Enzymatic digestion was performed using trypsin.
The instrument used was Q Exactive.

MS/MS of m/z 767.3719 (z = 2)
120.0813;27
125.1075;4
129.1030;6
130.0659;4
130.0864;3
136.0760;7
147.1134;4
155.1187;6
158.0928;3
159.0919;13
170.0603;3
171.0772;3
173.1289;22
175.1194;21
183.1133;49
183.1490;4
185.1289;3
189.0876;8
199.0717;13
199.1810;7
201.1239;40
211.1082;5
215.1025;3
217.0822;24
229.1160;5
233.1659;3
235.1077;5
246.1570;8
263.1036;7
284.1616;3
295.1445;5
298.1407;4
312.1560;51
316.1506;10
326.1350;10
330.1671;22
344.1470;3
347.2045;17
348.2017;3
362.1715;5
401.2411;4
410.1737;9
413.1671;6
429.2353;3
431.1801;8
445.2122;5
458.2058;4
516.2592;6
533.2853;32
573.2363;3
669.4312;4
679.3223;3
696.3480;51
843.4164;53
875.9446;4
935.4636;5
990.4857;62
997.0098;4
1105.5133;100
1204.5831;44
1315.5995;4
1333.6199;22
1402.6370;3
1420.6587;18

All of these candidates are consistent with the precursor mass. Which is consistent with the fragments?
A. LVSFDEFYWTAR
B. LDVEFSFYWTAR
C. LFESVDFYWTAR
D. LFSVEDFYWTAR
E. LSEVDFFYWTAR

The answer is LSEVDFFYWTAR, option E.

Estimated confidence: 0.99
Interpreted peaks:
imm. F: 120.0813
imm. Y: 136.0760
y1-NH3: 158.0928
imm. W: 159.0919
a2: 173.1289
y1: 175.1194
b2-H2O: 183.1133
int(SE-CO): 189.0876
int(SE-H2O): 199.0717
b2: 201.1239
int(VD): 215.1025
int(SE): 217.0822
int(DF-CO): 235.1077
y2: 246.1570
int(DF): 263.1036
int(FF): 295.1445
int(SEV-H2O): 298.1407
b3-H2O: 312.1560
int(SEV): 316.1506
int(EVD-H2O): 326.1350
b3: 330.1671
int(EVD): 344.1470
y3: 347.2045
int(VDF): 362.1715
a4: 401.2411
int(DFF): 410.1737
b4: 429.2353
int(SEVD): 431.1801
int(FFY): 458.2058
y4-NH3: 516.2592
y4: 533.2853
int(DFFY): 573.2363
y5-NH3: 679.3223
y5: 696.3480
y6: 843.4164
y7: 990.4857
y8: 1105.5133
y9: 1204.5831
y10: 1333.6199
y11-H2O: 1402.6370
y11: 1420.6587